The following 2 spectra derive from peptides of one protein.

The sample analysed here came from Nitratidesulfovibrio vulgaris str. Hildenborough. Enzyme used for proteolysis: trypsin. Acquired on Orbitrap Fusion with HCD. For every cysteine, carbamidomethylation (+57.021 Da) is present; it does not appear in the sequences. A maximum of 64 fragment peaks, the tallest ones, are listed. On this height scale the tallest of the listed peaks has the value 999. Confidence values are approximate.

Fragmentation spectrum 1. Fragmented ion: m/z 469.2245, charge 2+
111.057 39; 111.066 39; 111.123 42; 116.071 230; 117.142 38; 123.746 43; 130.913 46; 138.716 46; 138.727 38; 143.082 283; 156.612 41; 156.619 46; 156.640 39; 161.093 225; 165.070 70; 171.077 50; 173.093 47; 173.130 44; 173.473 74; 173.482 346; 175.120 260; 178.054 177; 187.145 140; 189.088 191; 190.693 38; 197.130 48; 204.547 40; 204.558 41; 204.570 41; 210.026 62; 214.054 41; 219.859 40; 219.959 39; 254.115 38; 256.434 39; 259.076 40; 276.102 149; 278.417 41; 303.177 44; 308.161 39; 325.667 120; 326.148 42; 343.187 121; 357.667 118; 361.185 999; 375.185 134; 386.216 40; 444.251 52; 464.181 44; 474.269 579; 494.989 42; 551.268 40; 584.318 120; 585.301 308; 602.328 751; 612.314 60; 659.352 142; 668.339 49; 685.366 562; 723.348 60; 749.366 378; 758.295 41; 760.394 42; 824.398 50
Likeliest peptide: STM[Oxidation]QIGER - 0.99
Fragment assignments: 175.120 is y1 | 361.185 is y3 | 474.269 is y4 | 602.328 is y5 | 749.366 is y6 | 375.185 is y6 2+ | 189.088 is b2 | 464.181 is b4 | 584.318 is y5-H2O | 585.301 is y5-NH3 | 685.366 is y6-CH4SO | 343.187 is y6-CH4SO 2+ | 171.077 is b2-H2O | 161.093 is a2 | 276.102 is int(M[Oxidation]Q)

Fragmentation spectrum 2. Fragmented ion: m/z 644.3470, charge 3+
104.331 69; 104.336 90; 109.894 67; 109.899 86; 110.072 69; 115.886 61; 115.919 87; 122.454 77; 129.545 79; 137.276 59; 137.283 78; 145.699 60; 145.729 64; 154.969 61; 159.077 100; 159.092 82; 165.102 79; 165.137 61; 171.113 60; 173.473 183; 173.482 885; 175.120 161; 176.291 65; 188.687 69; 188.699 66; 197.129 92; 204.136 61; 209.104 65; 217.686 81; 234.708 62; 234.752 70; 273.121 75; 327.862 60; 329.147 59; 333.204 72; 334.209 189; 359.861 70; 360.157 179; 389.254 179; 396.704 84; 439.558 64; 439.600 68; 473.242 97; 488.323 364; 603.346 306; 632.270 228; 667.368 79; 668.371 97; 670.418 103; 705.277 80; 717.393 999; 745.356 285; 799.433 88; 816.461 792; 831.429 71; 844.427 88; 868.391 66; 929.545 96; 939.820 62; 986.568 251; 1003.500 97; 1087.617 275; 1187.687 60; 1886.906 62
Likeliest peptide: TGNPDFIVTGIVNDVTLR - 0.99
Fragment assignments: 175.120 is y1 | 389.254 is y3 | 488.323 is y4 | 603.346 is y5 | 717.393 is y6 | 816.461 is y7 | 929.545 is y8 | 986.568 is y9 | 1087.617 is y10 | 159.077 is b2 | 273.121 is b3 | 632.270 is b6 | 745.356 is b7 | 844.427 is b8 | 799.433 is y7-NH3 | 171.113 is int(GI) | 329.147 is int(VND) | 360.157 is int(PDF) | 473.242 is int(PDFI)

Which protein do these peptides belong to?
Lipoprotein, putative (DVU_0761, Q72E18).

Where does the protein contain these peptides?
STMQIGER (62-69), TGNPDFIVTGIVNDVTLR (111-128).

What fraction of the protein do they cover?
Covered residues: 26/196 (13%).